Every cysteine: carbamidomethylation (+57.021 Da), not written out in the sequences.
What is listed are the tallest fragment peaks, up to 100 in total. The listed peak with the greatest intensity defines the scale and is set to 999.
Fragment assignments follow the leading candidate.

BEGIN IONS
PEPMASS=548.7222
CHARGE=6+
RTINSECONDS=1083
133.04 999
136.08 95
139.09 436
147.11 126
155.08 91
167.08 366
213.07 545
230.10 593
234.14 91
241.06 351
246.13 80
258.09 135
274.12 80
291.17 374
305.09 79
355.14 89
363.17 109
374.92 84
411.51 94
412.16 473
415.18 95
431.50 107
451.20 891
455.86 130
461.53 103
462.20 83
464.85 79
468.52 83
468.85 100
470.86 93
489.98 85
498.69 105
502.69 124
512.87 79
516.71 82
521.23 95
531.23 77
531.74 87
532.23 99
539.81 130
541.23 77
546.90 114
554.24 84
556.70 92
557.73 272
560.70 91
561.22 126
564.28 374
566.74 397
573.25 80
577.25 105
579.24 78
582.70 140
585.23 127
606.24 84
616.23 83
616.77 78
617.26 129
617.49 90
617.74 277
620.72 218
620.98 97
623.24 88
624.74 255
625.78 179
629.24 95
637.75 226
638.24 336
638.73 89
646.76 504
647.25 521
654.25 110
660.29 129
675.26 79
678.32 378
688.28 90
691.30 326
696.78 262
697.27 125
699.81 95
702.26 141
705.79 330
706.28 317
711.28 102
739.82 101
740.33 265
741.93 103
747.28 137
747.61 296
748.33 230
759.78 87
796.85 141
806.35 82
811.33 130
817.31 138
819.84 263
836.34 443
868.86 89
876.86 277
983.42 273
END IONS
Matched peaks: y1 +K = 147.11, y2 +S = 234.14, y3 +G = 291.17, y4 +C = 451.20, y5 +L = 564.28, y6 +N = 678.32, y10^2+ = 566.74, y11^2+ +C = 646.76, y12^2+ +E = 711.28, b2 +CP = 258.09, b3 +P = 355.14, b4 +G = 412.16, b6 +FT = 660.29, b9^2+ +QHH = 531.74, b11^2+ +TS = 625.78, b12^2+ +C = 705.79, b12^3+ = 470.86, b14^2+ +ID = 819.84, b14^3+ = 546.90, b15^2+ +N = 876.86, y10-H2O^2+ = 557.73, y11-H2O^2+ = 637.75, y11-NH3^2+ = 638.24, y12-H2O^2+ = 702.26, y13-NH3^2+ = 759.78, b5-H2O = 541.23, b10-H2O^2+ = 573.25, b11-H2O^2+ = 616.77, b11-NH3^2+ = 617.26, b12-H2O^2+ = 696.78, b12-NH3^2+ = 697.27, b14-NH3^2+ = 811.33, a1 = 133.04, a2 = 230.10, int. PG = 155.08, int. CI-CO = 246.13, int. CI = 274.12, int. CGS = 305.09, b9^2+ isotope = 532.23, y11^2+ isotope = 647.25
Likeliest peptide: CPPGFTQHHTSCIDNNECTSDINLCGSK, carrying a calcium ion in place of two protons (+37.947 Da) at an undetermined site (confidence 90%)
From protein: Fibrillin-1 (FBN1, P35555)
Residues: 2511-2538
Taxon: Homo sapiens
Observed mass: 3286.290 Da

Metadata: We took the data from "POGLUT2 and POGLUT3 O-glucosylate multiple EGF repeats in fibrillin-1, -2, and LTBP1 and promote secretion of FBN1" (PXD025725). In terms of species, the sample is from Homo sapiens. Purified proteins reduced (TCEP/urea), alkylated with iodoacetamide, trypsin digested, ZipTip C18 desalted; nano-LC on EasySpray PepMap C18, 30 min gradient, Q Exactive positive mode, top-10 HCD DDA. Conditions of this sample: strain: HEK293T; material: recombinant protein purified from conditioned medium; genotype: POGLUT2 and POGLUT3 double knockout; protein: FBN1 C-terminal fragment. Digestion of the proteins employed trypsin. Instrument: Q Exactive, HCD.